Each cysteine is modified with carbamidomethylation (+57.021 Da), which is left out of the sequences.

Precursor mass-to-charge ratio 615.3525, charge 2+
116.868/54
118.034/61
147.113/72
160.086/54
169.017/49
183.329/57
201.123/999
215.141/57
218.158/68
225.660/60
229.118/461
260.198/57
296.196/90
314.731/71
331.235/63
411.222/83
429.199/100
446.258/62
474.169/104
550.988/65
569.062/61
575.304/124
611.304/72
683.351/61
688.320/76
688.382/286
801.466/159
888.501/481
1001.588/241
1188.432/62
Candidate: DIISILEDAIK (prob. 0.99)
PTMs: none
Chemical formula: C55H96N12O19
Calculated monoisotopic mass: 1228.6915 Da
Bonds covered: 9 of 10
Fragment assignments:
116.868/54 unknown
118.034/61 unknown
147.113/72 y1+
160.086/54 unknown
169.017/49 unknown
183.329/57 unknown
201.123/999 a2+
215.141/57 unknown
218.158/68 unknown
225.660/60 unknown
229.118/461 b2+
260.198/57 y2+
296.196/90 unknown
314.731/71 unknown
331.235/63 y3+
411.222/83 b4-H2O+
429.199/100 int(LEDA)
446.258/62 y4+
474.169/104 unknown
550.988/65 unknown
569.062/61 unknown
575.304/124 y5+
611.304/72 unknown
683.351/61 unknown
688.320/76 unknown
688.382/286 y6+
801.466/159 y7+
888.501/481 y8+
1001.588/241 y9+
1188.432/62 unknown

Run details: Experimental condition: organism: Brassica napus; material: rapeseed protein isolate; extract: alkaline extraction, acid precipitation, soluble at pH 7.2, ultrafiltration 3 kDa. Protease for the digest: trypsin. Mass spectrometer: Orbitrap Exploris 480. Fragmentation method: HCD.